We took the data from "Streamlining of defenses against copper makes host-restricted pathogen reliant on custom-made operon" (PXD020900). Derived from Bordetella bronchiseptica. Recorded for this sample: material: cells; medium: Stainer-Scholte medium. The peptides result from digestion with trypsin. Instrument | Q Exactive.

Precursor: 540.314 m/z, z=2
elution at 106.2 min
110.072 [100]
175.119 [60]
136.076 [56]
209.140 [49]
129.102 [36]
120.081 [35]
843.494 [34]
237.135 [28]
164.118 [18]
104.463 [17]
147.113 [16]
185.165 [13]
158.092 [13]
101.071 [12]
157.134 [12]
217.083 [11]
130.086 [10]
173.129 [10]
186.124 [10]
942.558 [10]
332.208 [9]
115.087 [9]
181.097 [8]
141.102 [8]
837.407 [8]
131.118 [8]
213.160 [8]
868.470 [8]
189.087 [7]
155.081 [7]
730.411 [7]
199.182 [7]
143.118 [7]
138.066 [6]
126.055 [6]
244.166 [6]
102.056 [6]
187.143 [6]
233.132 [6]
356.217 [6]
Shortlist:
1) HVLLEIAER - 99%
Formula: C48H82N14O14
Backbone bonds with an ion: 4 of 8
Labelled peaks:
| m/z | ion |
|---|---|
| 102.06 | E immonium |
| 110.07 | H immonium |
| 158.09 | y1-NH3 |
| 175.12 | y1 |
| 185.17 | int(VL-CO) |
| 209.14 | a2 |
| 213.16 | int(VL) |
| 237.14 | b2 |
| 332.21 | b3-H2O |
| 356.22 | int(LLE) |
| 730.41 | y6 |
| 843.49 | y7 |
| 942.56 | y8 |